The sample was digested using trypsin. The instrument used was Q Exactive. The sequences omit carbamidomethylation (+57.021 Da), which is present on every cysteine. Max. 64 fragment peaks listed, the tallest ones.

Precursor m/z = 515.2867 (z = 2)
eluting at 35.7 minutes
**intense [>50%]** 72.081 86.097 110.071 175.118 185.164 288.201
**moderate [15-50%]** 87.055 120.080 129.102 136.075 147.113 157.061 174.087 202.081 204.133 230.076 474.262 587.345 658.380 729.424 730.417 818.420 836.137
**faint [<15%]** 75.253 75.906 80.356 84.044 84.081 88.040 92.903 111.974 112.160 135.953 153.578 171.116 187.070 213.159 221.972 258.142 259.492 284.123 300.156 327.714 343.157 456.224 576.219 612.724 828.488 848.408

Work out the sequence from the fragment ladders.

The precursor at m/z 515.2867 with charge 2+ has a neutral mass of 1028.559 Da.

y series, C-terminal residue first, counted from water plus a proton (19.018):
y1 175.118: +156.100 = R
y2 288.201: +113.083 = L/I
y ion 474.262: +186.061 = a gap that may be W, or A + D, or E + G (this step gives no order)
y ion 587.345: +113.083 = L/I
y ion 658.380: +71.035 = A
y ion 729.424: +71.044 = A
y ion 828.488: +99.064 = V
Gap between the last y ion and the whole peptide (MH+): 201.08 = a gap that may be N + S (this step gives no order)

Combined: <gap 201.08>VAAL<gap 186.061>LR. These steps give only the mass of each gap. Each L may be isoleucine.

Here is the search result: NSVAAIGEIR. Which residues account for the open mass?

The gap of 201.08 is NS, calculated 201.075.
The gap of 186.061 is GE, calculated 186.064.
The peptide's calculated mass is 1028.561 Da.

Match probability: 99%
Peak labels: 175.12: y1; 288.20: y2; 474.26: y4; 587.35: y5; 658.38: y6; 729.42: y7; 828.49: y8; 202.08: b2; 284.12: b3-NH3; 87.06: a1; 174.09: a2; 187.07: GE internal; 258.14: SVA internal; 300.16: IGE internal; 72.08: imm V; 84.04: imm E-H2O; 86.10: imm L/I